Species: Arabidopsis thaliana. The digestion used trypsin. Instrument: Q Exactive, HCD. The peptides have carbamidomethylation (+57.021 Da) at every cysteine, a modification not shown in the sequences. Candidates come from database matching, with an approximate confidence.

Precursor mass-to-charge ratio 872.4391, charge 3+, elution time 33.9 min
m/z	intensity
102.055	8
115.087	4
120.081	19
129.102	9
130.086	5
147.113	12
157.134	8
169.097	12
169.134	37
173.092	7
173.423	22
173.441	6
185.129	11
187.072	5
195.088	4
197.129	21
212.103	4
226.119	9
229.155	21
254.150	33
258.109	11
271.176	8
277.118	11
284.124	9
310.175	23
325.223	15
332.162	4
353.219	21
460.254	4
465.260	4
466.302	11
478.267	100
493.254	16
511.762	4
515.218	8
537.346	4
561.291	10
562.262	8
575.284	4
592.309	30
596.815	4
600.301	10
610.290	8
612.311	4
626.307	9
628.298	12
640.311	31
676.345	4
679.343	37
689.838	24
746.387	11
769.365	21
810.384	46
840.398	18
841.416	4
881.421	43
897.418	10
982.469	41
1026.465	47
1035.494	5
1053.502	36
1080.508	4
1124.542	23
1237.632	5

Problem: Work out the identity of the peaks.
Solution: 147.113 y1 +K; 310.175 y2 +Y; 478.267 y4 +PA; 592.309 y5 +N; 679.343 y6 +S; 810.384 y7 +M; 881.421 y8 +A; 982.469 y9 +T; 1053.502 y10 +A; 1124.542 y11 +A; 1237.632 y12 +L; 195.088 b2 +GH; 493.254 b5 +QGL; 640.311 b6 +F; 769.365 b7 +E; 840.398 b8 +A; 897.418 b9 +G; 1026.465 b10 +E; 562.262 b11^2+ +P; 689.838 b14^2+ +VGV; 746.387 b15^2+ +L; 129.102 y1-H2O; 130.086 y1-NH3; 460.254 y4-H2O; 575.284 y5-NH3; 1035.494 y10-H2O; 465.260 a5; 157.134 internal LA-CO; 169.097 internal PA; 169.134 internal PV-CO; 173.092 internal AT; 185.129 internal LA; 187.072 internal GE; 197.129 internal PV; 212.103 internal NP; 254.150 internal PVG; 258.109 internal EAG; 277.118 internal FE; 284.124 internal GEP; 332.162 internal PAY; 353.219 internal PVGV; 466.302 internal PVGVL; 102.055 imm(E); 120.081 imm(F)

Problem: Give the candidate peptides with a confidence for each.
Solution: GHQGLFEAGEPVGVLAATAMSNPAYK (99%)

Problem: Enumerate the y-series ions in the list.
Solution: y1, y2, y4, y5, y6, y7, y8, y9, y10, y11 and y12.

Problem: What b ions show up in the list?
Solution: b2, b5, b6, b7, b8, b9, b10, b11, b14 and b15.